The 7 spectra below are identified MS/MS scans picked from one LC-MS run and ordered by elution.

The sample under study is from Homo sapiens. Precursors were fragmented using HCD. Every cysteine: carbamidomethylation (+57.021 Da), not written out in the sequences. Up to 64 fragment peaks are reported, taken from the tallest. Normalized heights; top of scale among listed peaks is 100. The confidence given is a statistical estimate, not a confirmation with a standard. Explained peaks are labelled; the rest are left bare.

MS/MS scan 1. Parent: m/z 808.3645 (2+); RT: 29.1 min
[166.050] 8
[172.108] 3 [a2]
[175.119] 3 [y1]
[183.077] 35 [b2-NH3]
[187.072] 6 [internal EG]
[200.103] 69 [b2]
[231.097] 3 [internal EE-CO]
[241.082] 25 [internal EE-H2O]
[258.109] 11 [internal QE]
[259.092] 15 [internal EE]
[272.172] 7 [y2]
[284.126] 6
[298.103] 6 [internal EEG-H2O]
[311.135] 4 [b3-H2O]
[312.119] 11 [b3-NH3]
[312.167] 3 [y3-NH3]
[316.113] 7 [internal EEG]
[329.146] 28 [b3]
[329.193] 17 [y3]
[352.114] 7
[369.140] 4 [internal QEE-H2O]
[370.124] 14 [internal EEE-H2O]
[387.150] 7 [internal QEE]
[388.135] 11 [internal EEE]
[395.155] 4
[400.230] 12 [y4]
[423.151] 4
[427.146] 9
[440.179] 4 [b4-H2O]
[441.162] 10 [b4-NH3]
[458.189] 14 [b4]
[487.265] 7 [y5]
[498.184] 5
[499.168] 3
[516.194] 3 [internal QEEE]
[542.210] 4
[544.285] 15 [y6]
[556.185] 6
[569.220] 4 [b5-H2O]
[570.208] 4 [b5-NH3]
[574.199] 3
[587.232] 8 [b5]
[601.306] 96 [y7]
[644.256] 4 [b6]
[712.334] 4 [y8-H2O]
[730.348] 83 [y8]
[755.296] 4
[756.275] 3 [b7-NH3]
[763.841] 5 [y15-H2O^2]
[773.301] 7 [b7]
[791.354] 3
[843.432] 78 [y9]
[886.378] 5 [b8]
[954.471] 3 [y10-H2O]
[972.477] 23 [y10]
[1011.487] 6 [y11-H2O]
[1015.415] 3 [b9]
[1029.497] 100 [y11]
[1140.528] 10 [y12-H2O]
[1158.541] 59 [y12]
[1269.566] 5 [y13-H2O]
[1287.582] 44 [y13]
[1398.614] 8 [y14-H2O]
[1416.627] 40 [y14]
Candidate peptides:
1) AQEEEGELEGGSAGPR, confident, 99%
Calculated mass: 1614.7122 Da; Intensity explained: 94%; Taxon: Homo sapiens

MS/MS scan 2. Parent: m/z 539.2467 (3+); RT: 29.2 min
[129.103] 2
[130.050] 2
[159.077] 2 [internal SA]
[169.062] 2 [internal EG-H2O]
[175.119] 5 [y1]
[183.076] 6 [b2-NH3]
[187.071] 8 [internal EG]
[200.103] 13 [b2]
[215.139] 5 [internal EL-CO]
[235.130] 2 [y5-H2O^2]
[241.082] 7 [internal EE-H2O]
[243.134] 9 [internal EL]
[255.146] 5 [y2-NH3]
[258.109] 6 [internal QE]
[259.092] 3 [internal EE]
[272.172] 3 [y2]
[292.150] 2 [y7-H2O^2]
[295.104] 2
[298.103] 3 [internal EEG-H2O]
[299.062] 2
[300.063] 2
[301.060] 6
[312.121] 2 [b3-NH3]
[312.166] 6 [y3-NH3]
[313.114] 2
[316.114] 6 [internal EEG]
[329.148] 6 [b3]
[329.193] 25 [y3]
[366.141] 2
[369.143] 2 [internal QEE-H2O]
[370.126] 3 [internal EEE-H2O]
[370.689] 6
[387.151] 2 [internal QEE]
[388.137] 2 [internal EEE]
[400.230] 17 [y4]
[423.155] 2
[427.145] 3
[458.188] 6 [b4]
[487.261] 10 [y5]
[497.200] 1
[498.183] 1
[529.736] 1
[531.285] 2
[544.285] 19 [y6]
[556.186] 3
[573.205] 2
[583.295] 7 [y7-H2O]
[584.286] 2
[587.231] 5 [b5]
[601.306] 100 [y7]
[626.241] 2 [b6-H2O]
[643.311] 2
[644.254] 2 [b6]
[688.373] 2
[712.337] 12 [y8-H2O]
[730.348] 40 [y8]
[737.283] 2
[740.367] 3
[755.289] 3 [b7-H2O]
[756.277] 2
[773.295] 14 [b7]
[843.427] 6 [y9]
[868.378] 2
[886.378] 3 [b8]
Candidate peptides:
1) AQEEEGELEGGSAGPR, confident, 99%
Calculated mass: 1614.7122 Da; Intensity explained: 87%; Taxon: Homo sapiens

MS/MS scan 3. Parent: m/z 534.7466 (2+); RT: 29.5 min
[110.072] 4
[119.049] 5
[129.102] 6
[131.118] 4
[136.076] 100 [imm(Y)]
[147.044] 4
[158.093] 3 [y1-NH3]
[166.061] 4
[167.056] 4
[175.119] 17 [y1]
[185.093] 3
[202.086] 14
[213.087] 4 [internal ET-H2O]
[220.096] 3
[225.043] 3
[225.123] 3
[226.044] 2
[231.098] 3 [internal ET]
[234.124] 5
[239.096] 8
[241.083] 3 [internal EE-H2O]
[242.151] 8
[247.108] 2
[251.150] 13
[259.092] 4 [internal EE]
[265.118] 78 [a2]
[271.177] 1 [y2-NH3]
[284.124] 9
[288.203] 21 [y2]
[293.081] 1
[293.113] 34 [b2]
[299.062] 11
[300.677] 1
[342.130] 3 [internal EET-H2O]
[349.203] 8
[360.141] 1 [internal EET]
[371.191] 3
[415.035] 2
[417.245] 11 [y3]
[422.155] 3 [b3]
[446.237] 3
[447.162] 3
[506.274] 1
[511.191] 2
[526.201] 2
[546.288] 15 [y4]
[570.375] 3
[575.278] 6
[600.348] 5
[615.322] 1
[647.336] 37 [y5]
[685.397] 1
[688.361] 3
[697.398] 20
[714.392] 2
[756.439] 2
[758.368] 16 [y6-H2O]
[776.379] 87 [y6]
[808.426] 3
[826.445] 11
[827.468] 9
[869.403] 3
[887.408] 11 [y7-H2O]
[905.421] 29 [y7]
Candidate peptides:
1) YEETEQ[+0.9840]LR, confident, 99%
Calculated mass: 1067.4771 Da; Intensity explained: 70%; Taxon: Homo sapiens

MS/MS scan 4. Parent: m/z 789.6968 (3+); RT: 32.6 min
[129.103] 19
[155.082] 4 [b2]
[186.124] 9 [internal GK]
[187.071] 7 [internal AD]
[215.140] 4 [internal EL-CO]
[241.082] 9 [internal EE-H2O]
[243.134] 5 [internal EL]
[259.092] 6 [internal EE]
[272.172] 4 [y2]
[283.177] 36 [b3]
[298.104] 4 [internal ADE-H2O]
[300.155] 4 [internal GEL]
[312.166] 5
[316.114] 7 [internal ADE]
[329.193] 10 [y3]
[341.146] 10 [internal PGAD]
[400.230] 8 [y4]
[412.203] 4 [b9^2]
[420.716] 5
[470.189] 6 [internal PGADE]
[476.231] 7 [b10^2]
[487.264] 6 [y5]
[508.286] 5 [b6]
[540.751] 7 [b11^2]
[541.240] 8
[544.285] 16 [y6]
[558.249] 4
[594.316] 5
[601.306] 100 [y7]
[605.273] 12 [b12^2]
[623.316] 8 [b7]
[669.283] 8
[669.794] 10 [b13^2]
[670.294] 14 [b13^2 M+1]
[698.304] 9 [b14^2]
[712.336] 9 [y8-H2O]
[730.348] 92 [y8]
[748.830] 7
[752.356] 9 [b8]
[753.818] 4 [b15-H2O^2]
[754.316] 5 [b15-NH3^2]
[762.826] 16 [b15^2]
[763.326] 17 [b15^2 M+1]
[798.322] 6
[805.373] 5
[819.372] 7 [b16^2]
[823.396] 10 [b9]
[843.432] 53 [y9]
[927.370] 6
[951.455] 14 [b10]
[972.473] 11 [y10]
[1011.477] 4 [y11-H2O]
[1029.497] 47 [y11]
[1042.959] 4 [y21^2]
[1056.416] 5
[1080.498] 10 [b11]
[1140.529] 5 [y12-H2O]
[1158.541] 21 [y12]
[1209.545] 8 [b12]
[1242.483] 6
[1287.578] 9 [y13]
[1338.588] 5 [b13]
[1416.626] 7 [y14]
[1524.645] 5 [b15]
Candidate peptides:
1) PGKPGADEAQEEEGELEGGSAGPR, confident, 99%
Calculated mass: 2366.0622 Da; Intensity explained: 88%; Taxon: Homo sapiens

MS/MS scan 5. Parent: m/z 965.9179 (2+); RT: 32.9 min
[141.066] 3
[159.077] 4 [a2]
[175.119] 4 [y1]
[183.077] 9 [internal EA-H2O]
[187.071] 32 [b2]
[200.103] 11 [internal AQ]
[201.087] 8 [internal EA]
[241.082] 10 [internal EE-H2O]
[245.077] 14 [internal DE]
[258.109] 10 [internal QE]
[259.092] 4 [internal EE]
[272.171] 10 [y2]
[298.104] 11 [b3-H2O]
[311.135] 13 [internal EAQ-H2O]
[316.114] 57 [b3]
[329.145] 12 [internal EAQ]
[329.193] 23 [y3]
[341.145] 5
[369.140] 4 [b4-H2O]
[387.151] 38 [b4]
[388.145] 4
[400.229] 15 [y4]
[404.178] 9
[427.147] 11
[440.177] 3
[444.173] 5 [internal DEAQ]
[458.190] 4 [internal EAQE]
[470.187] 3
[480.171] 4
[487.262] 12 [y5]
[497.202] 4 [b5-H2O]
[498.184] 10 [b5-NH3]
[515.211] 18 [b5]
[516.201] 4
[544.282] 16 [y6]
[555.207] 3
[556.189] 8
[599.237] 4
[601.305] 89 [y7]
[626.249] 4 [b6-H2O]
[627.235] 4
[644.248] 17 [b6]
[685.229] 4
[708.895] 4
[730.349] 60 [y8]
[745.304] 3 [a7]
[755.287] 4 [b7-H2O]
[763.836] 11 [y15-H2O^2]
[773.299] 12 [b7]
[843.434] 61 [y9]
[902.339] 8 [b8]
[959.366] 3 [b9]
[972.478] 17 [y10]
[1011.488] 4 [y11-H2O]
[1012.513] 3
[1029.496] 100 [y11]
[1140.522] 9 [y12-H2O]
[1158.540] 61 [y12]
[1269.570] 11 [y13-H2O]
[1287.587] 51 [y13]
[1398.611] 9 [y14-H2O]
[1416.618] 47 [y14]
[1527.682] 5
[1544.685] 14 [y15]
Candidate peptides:
1) ADEAQEEEGELEGGSAGPR, confident, 99%
Calculated mass: 1929.8188 Da; Intensity explained: 92%; Taxon: Homo sapiens

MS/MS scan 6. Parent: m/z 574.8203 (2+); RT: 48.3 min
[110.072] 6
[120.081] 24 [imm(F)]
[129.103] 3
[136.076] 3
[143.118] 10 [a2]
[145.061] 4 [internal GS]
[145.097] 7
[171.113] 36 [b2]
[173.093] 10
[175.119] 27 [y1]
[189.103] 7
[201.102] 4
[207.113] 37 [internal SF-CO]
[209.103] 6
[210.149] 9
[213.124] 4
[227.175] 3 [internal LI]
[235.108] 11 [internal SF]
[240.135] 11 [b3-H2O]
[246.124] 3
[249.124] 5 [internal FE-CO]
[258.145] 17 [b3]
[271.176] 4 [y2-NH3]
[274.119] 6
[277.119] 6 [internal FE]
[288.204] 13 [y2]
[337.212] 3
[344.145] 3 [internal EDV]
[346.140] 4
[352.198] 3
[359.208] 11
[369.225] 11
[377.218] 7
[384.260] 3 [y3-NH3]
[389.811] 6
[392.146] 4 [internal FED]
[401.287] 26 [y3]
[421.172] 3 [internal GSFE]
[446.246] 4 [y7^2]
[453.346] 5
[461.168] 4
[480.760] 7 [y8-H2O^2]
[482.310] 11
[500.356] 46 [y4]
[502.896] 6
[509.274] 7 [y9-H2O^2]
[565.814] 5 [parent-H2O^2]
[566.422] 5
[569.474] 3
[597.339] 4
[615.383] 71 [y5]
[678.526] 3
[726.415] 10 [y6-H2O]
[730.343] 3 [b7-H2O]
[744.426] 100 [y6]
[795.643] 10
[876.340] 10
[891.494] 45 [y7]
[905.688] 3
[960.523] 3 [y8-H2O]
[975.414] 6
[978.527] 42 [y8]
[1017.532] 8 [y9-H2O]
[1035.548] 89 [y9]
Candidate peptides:
1) LGSFEDVLIR, confident, 99%
Calculated mass: 1147.6237 Da; Intensity explained: 79%; Taxon: Homo sapiens

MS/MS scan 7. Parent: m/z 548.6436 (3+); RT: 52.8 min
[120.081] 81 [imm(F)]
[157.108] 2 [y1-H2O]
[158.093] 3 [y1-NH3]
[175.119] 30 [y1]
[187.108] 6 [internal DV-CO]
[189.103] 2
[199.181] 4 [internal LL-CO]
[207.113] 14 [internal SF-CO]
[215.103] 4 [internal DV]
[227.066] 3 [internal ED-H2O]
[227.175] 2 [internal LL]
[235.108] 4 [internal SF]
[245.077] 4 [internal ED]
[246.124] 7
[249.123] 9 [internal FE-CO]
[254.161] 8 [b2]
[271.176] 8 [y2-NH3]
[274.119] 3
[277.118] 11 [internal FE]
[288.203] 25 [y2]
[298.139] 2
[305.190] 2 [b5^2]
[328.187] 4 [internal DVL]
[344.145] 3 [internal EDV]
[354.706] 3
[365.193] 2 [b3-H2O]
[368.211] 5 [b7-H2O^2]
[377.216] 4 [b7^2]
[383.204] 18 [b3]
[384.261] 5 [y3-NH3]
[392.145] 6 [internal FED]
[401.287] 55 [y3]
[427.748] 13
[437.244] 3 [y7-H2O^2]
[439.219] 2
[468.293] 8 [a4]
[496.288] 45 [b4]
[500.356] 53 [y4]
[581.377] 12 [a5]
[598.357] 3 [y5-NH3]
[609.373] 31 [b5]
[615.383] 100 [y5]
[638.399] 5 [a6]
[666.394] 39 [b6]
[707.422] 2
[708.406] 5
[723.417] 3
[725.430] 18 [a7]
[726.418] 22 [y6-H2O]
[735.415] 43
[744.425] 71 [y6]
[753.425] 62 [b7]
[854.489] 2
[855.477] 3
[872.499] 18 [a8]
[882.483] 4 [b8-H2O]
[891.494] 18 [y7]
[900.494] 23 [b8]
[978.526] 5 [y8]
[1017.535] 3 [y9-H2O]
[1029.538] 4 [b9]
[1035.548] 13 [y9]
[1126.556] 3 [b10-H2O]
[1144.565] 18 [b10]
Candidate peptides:
1) RPELLGSFEDVLIR, confident, 99%
Calculated mass: 1642.9043 Da; Intensity explained: 91%; Taxon: Homo sapiens